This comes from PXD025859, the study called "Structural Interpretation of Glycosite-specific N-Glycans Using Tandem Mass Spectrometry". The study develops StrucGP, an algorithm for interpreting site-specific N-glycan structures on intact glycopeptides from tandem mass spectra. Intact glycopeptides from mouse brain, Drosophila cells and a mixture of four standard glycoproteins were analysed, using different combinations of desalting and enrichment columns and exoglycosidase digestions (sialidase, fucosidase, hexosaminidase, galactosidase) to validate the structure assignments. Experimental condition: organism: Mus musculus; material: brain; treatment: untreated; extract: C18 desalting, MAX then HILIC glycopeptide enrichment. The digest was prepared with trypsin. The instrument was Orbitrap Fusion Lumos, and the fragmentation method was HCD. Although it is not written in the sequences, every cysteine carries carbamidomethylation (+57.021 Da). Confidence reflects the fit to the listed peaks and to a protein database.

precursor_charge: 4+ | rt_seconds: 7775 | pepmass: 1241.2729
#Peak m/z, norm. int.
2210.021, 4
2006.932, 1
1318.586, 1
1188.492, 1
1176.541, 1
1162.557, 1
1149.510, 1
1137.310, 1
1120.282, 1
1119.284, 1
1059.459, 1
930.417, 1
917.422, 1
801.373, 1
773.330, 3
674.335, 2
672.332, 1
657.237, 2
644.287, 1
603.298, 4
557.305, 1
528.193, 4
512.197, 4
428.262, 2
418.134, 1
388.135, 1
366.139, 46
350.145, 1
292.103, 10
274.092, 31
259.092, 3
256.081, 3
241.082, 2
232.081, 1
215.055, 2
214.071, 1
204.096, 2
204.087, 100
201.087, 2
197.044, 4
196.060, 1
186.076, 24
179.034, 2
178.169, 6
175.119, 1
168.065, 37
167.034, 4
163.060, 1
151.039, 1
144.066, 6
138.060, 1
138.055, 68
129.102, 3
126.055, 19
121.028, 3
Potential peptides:
1) AVISMLNETMNEAPEETK with an N-glycan of about 2953 Da, composition not settled, taking the precursor as the M+2 isotope peak (90%)
What each peak is:
  603.298 y5
  674.335 y6
  917.422 y8
  1149.510 y10
  129.102 y1-H2O
  138.055 oxonium HexNAc fragment
  144.066 oxonium HexNAc fragment
  168.065 oxonium HexNAc-2H2O
  186.076 oxonium HexNAc-H2O
  204.087 oxonium HexNAc
  366.139 oxonium HexHexNAc
  512.197 oxonium HexHexNAcFuc
  528.193 oxonium Hex2HexNAc
  2006.932 Y0
  2210.021 Y1
  201.087 EA internal
  241.082 EE-H2O internal
  259.092 EE internal